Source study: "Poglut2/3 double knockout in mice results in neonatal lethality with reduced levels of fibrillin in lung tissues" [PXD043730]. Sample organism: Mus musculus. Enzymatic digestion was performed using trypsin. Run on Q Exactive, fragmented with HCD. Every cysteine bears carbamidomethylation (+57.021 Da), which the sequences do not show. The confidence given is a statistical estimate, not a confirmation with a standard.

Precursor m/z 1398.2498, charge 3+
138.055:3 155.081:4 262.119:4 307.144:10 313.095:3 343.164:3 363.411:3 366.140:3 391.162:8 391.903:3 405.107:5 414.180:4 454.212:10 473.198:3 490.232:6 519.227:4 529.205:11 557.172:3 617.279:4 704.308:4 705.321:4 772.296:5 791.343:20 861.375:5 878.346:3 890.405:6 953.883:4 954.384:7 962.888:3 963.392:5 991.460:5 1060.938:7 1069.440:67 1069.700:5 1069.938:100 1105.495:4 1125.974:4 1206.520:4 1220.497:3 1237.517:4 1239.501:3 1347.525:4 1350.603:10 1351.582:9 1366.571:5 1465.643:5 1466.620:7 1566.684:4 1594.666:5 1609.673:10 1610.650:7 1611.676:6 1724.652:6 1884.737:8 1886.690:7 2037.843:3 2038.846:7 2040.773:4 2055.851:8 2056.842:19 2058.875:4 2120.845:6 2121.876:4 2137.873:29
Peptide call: FNEVSQKCEDIDECSTIPGVCDGGECTNTVSSYFCK (very strong, 99%)
Modifications: only the fixed ones | Formula: C171H262N46O67S5 | Mass error: +3.9 ppm | Intensity explained: 79% | Backbone bonds with an ion: 21 of 35 | Taxon: Mus musculus | Precursor neutral mass: 4191.728 Da | Order not fixed by the main ion series: F1-N2, S5-Q6, K7-D10, C14-T16, P18-V20, C21-D22, G23-E25, C26-T27, C35-K36
Matched peaks: 155.081 = internal-PG, 262.119 = b2, 307.144 = y2, 343.164 = internal-NEV, 391.162 = b3, 405.107 = internal-CED, 414.180 = internal-PGVC, 454.212 = y3, 473.198 = b4-NH3, 490.232 = b4, 529.205 = internal-PGVCD, 617.279 = y4, 704.308 = y5, 705.321 = b6, 791.343 = y6, 890.405 = y7, 962.888 = b16-H2O^2, 963.392 = b16-NH3^2, 991.460 = y8, 1060.938 = y19-NH3^2, 1069.440 = y19^2, 1069.938 = y19^2 M+1, 1105.495 = y9, 1125.974 = y20^2, 1220.497 = b10-NH3, 1237.517 = b10, 1350.603 = b11, 1366.571 = y11, 1465.643 = b12, 1566.684 = a13, 1594.666 = b13, 1609.673 = y14, 1884.737 = y16, 2037.843 = b17-H2O, 2038.846 = b17-NH3, 2055.851 = b17, 2056.842 = b17 M+1, 2120.845 = y19-NH3, 2137.873 = y19